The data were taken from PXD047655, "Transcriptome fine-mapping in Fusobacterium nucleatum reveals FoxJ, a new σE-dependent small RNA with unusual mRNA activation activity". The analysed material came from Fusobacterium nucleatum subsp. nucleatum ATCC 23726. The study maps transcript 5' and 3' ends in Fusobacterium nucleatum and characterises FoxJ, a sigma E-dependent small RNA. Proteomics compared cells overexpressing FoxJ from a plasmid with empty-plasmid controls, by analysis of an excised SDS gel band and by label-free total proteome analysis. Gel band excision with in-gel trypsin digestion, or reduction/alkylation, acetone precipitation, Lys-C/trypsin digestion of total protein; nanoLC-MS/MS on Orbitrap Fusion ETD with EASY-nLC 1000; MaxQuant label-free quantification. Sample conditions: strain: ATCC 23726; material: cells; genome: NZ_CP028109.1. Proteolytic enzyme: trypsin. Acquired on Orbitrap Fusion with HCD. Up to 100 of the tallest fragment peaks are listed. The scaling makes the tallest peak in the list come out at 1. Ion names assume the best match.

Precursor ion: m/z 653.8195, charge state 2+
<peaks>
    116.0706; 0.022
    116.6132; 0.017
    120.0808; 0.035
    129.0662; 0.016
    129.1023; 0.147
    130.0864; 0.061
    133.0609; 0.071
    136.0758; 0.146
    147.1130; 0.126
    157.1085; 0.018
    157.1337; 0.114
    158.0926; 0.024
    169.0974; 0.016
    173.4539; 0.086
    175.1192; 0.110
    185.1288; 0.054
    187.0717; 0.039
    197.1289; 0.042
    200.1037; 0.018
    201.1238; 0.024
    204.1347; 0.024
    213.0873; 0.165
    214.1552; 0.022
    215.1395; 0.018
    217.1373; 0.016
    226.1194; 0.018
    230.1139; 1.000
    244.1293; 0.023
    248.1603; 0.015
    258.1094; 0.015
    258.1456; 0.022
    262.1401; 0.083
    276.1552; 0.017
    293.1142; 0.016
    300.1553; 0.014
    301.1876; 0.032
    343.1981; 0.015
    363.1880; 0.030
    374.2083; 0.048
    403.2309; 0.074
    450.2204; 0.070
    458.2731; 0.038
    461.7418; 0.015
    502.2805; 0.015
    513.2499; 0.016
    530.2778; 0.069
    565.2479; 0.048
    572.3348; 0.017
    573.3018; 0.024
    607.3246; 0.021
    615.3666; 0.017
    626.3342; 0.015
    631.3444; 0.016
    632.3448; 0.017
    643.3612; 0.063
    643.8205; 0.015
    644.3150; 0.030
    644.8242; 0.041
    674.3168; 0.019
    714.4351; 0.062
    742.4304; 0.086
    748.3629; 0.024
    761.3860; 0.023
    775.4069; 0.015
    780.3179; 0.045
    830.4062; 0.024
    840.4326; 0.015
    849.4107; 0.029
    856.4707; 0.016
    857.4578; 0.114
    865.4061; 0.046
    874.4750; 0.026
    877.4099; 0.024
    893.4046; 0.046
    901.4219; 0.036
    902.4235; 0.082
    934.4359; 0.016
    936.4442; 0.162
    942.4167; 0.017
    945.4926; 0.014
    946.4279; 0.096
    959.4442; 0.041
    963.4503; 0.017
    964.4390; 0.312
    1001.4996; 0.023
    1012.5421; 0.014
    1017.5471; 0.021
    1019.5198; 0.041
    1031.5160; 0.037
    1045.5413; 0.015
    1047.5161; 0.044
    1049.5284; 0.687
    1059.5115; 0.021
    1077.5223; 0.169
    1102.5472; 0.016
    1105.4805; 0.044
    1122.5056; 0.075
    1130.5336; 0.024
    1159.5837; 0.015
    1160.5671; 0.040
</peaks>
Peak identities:
m/z 133.06: y1
m/z 230.11: y2
m/z 343.20: y3
m/z 830.41: y7
m/z 959.44: y8
m/z 1122.51: y9
m/z 185.13: b2
m/z 748.36: b6
m/z 877.41: b7
m/z 964.44: b8
m/z 1077.52: b9
m/z 213.09: y2-NH3
m/z 942.42: y8-NH3
m/z 1105.48: y9-NH3
m/z 946.43: b8-H2O
m/z 1059.51: b9-H2O
m/z 157.13: a2
m/z 849.41: a7
m/z 936.44: a8
m/z 1049.53: a9
m/z 201.12: internal SI
m/z 293.11: internal YE
m/z 136.08: imm(Y)
Best candidate: ALYEDRESIPN [confident]
Modifications: none | Molecular formula: C56H87N15O21 | Monoisotopic mass: 1305.6201 Da | Explained intensity: 55% | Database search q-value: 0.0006 | Source protein: Beta-eliminating lyase (tnaA, D5RF17) | Organism: Fusobacterium nucleatum